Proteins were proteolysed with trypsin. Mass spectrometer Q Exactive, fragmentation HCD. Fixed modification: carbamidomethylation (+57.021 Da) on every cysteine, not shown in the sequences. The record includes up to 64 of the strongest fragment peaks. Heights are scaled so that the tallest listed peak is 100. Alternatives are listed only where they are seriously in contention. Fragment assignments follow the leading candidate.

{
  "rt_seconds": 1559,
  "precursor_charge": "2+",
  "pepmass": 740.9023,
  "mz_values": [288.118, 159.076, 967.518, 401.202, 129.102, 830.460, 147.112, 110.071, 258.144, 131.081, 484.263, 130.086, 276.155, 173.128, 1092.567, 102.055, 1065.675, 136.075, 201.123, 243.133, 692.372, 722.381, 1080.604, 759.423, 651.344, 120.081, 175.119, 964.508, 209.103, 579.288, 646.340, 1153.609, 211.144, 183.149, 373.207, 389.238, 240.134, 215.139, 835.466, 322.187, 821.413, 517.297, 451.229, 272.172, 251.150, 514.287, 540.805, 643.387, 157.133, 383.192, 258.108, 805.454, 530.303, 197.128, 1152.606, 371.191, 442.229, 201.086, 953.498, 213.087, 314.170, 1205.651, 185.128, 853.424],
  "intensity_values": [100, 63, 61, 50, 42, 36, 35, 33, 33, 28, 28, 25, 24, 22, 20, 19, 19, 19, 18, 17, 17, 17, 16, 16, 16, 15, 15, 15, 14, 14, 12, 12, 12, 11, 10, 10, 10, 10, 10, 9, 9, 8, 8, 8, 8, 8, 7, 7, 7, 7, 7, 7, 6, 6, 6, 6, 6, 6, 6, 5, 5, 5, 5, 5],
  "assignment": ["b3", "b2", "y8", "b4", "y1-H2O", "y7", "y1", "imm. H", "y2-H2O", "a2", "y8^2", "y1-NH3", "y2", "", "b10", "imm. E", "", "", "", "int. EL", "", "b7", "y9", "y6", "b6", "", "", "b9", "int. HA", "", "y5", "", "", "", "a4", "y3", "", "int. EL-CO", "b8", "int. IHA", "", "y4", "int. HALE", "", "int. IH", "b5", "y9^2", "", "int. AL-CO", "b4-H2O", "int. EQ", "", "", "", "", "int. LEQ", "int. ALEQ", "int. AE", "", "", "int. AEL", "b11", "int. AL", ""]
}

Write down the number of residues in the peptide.
13 residues.

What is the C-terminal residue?
Residue: lysine (K).

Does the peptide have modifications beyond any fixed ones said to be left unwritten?
None.

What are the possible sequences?
  SAELIHALEQIEK [high, 99%]

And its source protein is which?
Transcription termination/antitermination protein NusA (nusA, L7VMW8, Thermoclostridium stercorarium), residues 2 to 14.